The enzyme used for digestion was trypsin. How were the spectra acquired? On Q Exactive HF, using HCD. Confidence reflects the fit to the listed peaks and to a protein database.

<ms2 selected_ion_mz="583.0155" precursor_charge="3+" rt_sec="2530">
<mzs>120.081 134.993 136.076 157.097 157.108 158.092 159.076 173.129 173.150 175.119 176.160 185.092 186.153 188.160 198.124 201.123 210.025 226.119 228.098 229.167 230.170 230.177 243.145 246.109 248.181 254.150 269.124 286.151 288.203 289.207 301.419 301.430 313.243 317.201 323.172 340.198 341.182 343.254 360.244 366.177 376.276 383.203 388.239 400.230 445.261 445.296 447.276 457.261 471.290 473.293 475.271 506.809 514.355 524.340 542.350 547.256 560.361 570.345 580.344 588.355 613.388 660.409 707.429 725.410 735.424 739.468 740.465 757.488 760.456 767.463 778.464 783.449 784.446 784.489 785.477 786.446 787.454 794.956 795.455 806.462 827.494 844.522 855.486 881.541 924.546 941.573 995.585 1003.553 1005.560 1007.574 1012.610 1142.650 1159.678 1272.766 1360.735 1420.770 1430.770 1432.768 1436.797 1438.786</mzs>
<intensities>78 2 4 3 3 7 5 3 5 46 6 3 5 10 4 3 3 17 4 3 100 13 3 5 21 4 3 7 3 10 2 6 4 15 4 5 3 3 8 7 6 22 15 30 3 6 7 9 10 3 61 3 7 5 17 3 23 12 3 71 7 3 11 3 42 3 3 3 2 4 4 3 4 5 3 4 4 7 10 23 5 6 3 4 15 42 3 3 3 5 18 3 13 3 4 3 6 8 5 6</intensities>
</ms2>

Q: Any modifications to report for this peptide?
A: Affirmative: a TMT 6/10/11-plex tag on the N-terminus and a TMT 6/10/11-plex tag on K9.

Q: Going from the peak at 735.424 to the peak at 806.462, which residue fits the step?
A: The difference is 71.038, which corresponds to alanine (A), residue mass 71.037.

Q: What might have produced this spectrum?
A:
1. [TMT6plex]-SASLFAPSK[TMT6plex]PQR | 99%

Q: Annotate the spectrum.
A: 175.119 y1; 400.230 y3; 757.488 y4; 844.522 y5; 941.573 y6; 471.290 y6^2+; 1012.610 y7; 506.809 y7^2+; 1159.678 y8; 580.344 y8^2+; 1272.766 y9; 317.201 b1; 388.239 b2; 475.271 b3; 588.355 b4; 735.424 b5; 806.462 b6; 157.108 y1-H2O; 158.092 y1-NH3; 286.151 y2-NH3; 383.203 y3-NH3; 740.465 y4-NH3; 827.494 y5-NH3; 924.546 y6-NH3; 995.585 y7-NH3; 1142.650 y8-NH3; 457.261 b3-H2O; 570.345 b4-H2O; 289.207 a1; 360.244 a2; 447.276 a3; 560.361 a4; 707.429 a5; 778.464 a6; 157.097 int. PS-CO; 159.076 int. AS; 173.129 int. SL-CO; 185.092 int. PS; 198.124 int. PQ-CO; 201.123 int. SL; 226.119 int. PQ; 445.296 int. SK[TMT6plex]; 524.340 int. PSK[TMT6plex]-H2O; 542.350 int. PSK[TMT6plex]; 613.388 int. APSK[TMT6plex]; 767.463 int. PSK[TMT6plex]PQ; 120.081 imm F; 230.170 cleaved tag

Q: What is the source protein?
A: SH3 and multiple ankyrin repeat domains protein 3 (Shank3, Q4ACU6), residues 937 to 948.